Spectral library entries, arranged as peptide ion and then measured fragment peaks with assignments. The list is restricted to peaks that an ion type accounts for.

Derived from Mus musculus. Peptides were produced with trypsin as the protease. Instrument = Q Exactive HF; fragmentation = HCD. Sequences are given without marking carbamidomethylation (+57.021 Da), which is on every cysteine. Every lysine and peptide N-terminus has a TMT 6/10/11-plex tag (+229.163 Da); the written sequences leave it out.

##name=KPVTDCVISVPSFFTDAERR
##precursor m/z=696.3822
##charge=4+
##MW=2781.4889
m/z (Th),Abund,assignment
120.081,62.7,imm(F)
133.043,15.1,imm(C(cam))
157.097,16.7,internal PS-CO
166.114,28.3,y2^2
167.082,14.2,internal PS-H2O
169.134,14.6,internal PV-CO
175.119,65.3,y1
185.092,19.7,internal PS
197.129,11.4,internal PV
201.123,10.0,internal VT
230.170,94.0,intact tag
232.112,15.8,internal CV-CO
260.106,12.5,internal CV
266.154,27.5,y4^2
294.218,23.0,b1^2
314.150,13.6,internal PSF-H2O
331.220,18.0,y2
332.160,11.7,internal PSF
377.112,8.5,internal TDC
392.278,13.6,b3^2
413.203,11.5,internal PVTD
442.802,11.0,b4^2
500.316,97.3,b5^2
514.273,16.7,y4-NH3
531.300,26.0,y4
559.433,12.3,a1
580.331,100.0,b6^2
587.428,45.3,b1
613.302,23.6,y10^2
629.300,9.7,y5-NH3
629.865,57.4,b7^2
686.407,14.8,b8^2
686.909,15.3,b8^2 iso1
720.918,35.9,b9-H2O^2
729.924,10.7,b9^2
730.348,9.5,y6-NH3
1208.573,20.1,y10-NH3
1225.596,11.2,y10
1226.600,11.2,y10 iso1
$$$$
ID confidence: 99%

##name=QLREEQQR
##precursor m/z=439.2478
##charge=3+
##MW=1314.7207
m/z (Th),Abund,assignment
157.109,7.8,y1-H2O
158.092,28.0,y1-NH3
175.119,98.5,y1
230.170,47.2,intact tag
286.151,17.2,y2-NH3
303.177,18.3,y2
314.210,9.5,b3^2
330.233,30.6,a1
358.228,100.0,b1
378.732,8.7,b4^2
414.209,18.0,y3-NH3
431.236,35.1,y3
443.253,14.8,b5^2
443.318,13.0,a2
471.313,35.2,b2
479.757,6.4,y7^2
507.283,7.8,b6^2
542.267,13.5,y4-H2O
560.279,36.1,y4
610.387,23.4,b3-NH3
671.311,13.9,y5-H2O
689.321,35.1,y5
739.430,10.7,b4-NH3
828.396,11.2,y6-NH3
941.480,17.1,y7-NH3
$$$$
ID confidence: 99%

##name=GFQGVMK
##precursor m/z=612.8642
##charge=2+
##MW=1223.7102
m/z (Th),Abund,assignment
120.081,9.2,imm(F)
230.170,100.0,intact tag
259.197,5.0,a1
285.155,1.6,internal QGV
287.191,20.2,b1
376.275,29.3,y1
406.265,16.4,a2
434.260,14.3,b2
507.317,14.8,y2
534.325,8.0,a3
562.319,13.6,b3
606.385,4.4,y3
619.341,24.1,b4
663.407,15.2,y4
690.414,16.4,a5
718.409,15.2,b5
774.441,1.4,y5-NH3
791.466,2.2,y5
849.449,6.3,b6
938.533,2.3,y6
$$$$
ID confidence: 99%

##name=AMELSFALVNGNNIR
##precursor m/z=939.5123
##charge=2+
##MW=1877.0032
m/z (Th),Abund,assignment
120.081,22.5,imm(F)
158.092,6.8,y1-NH3
172.072,4.9,internal NG
175.119,45.3,y1
230.170,100.0,intact tag
261.091,6.7,internal ME
271.176,6.8,y2-NH3
273.212,34.6,a1
286.114,6.9,internal NGN
288.203,9.9,y2
301.207,63.7,b1
306.145,9.1,internal SFA
385.219,12.3,y3-NH3
400.157,5.0,internal NGNN
404.252,12.3,a2
419.228,5.5,internal LSFA
432.248,28.1,b2
499.262,4.9,y4-NH3
533.296,21.5,a3
561.290,53.6,b3
573.310,7.0,y5
646.379,4.8,a4
670.326,8.2,y6-NH3
674.374,19.2,b4
687.354,8.6,y6
733.411,4.7,a5
743.396,12.2,b5-H2O
761.407,24.7,b5
880.479,4.4,a6
890.465,6.0,b6-H2O
899.504,8.7,y8
908.474,11.6,b6
909.478,13.4,b6 iso1
970.541,7.1,y9
979.512,24.5,b7
980.514,27.6,b7 iso1
1092.594,8.3,b8
1117.612,5.9,y10
1118.612,6.8,y10 iso1
1204.643,7.4,y11
1317.728,6.8,y12
$$$$
ID confidence: 99%

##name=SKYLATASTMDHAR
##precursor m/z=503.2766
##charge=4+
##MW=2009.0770
m/z (Th),Abund,assignment
136.076,16.1,imm(Y)
145.097,7.1,internal AT-CO
155.082,4.2,internal AT-H2O
158.093,11.7,y1-NH3
173.092,3.5,internal AT
175.119,76.5,y1
181.108,8.1,internal HA-CO
192.111,9.8,y3^2
209.103,13.8,internal HA
225.098,11.9,internal DH-CO
230.170,60.7,intact tag
246.156,24.6,y2
253.093,23.4,internal DH
317.202,8.1,b1
337.733,20.8,b2^2
366.189,12.2,y3-NH3
383.215,100.0,y3
384.133,4.2,internal MDH
419.265,43.1,b3^2
475.807,49.9,b4^2
481.216,8.4,y4-NH3
498.242,43.9,y4
511.326,40.8,b5^2
552.844,13.1,b6-H2O^2
553.347,16.8,b6-H2O^2 iso1
561.850,23.6,b6^2
588.367,3.5,b7-H2O^2
629.282,24.9,y5
631.878,8.4,b8-H2O^2
730.329,15.4,y6
817.362,10.6,y7
$$$$
ID confidence: 99%

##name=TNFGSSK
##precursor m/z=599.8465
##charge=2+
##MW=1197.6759
m/z (Th),Abund,assignment
120.081,3.2,imm(F)
230.171,100.0,intact tag
303.223,11.9,a1
331.218,14.3,b1
376.276,12.8,y1
417.266,6.1,a2
427.250,1.3,b2-H2O
445.261,22.8,b2
463.308,10.6,y2
550.340,9.7,y3
564.335,16.4,a3
592.330,7.3,b3
607.362,20.2,y4
649.351,8.1,b4
708.390,4.9,a5
736.384,7.1,b5
754.430,11.4,y5
795.421,1.2,a6
805.405,1.3,b6-H2O
823.414,1.4,b6
851.449,1.0,y6-NH3
868.474,10.0,y6
$$$$
ID confidence: 99%